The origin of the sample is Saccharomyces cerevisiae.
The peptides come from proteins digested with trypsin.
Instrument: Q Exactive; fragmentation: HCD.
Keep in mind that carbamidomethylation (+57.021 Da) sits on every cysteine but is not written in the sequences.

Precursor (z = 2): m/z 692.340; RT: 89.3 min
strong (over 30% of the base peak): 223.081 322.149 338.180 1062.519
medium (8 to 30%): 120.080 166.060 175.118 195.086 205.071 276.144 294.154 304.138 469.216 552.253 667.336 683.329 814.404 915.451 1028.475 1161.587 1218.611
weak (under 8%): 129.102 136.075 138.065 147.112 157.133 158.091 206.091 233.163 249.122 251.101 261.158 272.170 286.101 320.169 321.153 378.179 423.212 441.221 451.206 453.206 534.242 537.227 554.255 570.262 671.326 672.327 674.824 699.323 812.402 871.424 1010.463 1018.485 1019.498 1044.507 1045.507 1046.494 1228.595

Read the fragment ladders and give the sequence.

Taking the precursor at m/z 692.340 with its charge of 2+, we get a neutral mass of 1382.665 Da.

Starting from water plus a proton (19.018), the y series reads from the C-terminus:
y1 175.118: +156.100 = R
y2 338.180: +163.062 = Y
y3 453.206: +115.026 = D
y4 554.255: +101.049 = T
y5 667.336: +113.081 = L/I
y6 814.404: +147.068 = F
y7 915.451: +101.047 = T
y8 1062.519: +147.068 = F
y9 1161.587: +99.068 = V
y10 1218.611: +57.024 = G
Gap from the last y ion to MH+: 165.06 = H with the terminal +27.99

b ladder as read from the N-terminus, with a proton (1.007) as the base:
b1 166.060: +165.053 = H with the terminal +27.99
b2 223.081: +57.021 = G
b3 322.149: +99.068 = V
b4 469.216: +147.067 = F
b5 570.262: +101.046 = T
b? 1046.494: +476.232 = residues left unassigned
Going from the last b ion to the whole peptide (MH+ minus water): 319.17 = possibly R + Y (order not shown)

The assignment is (fo)-HGVFTFLTDYR, and calculation gives its mass as 1382.662 Da. Telling L from I takes more than these masses.

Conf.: highly likely
Fragment assignments: {"y2": 338.180, "b2": 223.081, "y8": 1062.519, "b3": 322.149, "y7": 915.451, "b1": 166.060, "a3": 294.154, "p-H2O++": 683.329, "b3-H2O": 304.138, "a2": 195.086, "y6": 814.404, "y1": 175.118, "y10": 1218.611, "b2-H2O": 205.071, "b5-H2O": 552.253, "Imm-F": 120.080, "y5": 667.336, "b9-H2O": 1028.475, "y9": 1161.587, "b4": 469.216, "Imm-Y": 136.075, "y2-NH3": 321.153, "y4": 554.255, "b4-H2O": 451.206, "b6-H2O": 699.323, "a1": 138.065, "a4": 441.221, "y3": 453.206, "y8-H2O isotope": 1045.507, "y8-H2O": 1044.507, "b5": 570.262, "y1-NH3": 158.091, "b9": 1046.494, "int. FT": 249.122, "b7-H2O": 812.402, "y2-H2O": 320.169, "y4-NH3": 537.227, "int. FL-CO": 233.163, "int. FL": 261.158}